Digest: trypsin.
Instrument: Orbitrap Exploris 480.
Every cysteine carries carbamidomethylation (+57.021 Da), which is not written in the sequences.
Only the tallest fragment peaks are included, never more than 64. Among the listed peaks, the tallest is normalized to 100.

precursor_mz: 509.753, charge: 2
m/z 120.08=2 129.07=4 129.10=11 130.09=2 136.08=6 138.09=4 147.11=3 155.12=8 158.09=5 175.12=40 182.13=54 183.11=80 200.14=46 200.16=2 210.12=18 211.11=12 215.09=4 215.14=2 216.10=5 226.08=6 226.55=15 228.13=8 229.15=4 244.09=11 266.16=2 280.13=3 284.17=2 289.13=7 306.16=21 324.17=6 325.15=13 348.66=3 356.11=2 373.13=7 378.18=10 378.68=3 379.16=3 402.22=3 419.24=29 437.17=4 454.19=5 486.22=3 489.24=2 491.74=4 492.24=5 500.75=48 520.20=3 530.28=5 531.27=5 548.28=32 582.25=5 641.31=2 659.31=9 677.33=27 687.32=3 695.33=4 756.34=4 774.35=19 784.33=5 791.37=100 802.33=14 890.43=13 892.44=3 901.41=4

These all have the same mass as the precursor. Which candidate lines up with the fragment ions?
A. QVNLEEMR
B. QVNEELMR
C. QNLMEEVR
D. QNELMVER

B
Matched b and y ion counts: 6 for A, 8 for B, 2 for C and 2 for D.

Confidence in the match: high, 99%
Identified fragments:
  175.12 y1+
  306.16 y2+
  419.24 y3+
  548.28 y4+
  677.33 y5+
  791.37 y6+
  890.43 y7+
  228.13 b2+
  158.09 y1-NH3+
  289.13 y2-NH3+
  402.22 y3-NH3+
  530.28 y4-H2O+
  659.31 y5-H2O+
  774.35 y6-NH3+
  210.12 b2-H2O+
  211.11 b2-NH3+
  324.17 b3-H2O+
  325.15 b3-NH3+
  454.19 b4-NH3+
  582.25 b5-H2O+
  695.33 b6-H2O+
  200.14 a2+
  500.75 parent-H2O++
  216.10 internal-NE-CO
  226.08 internal-NE-H2O
  244.09 internal-NE
  373.13 internal-NEE
  486.22 internal-NEEL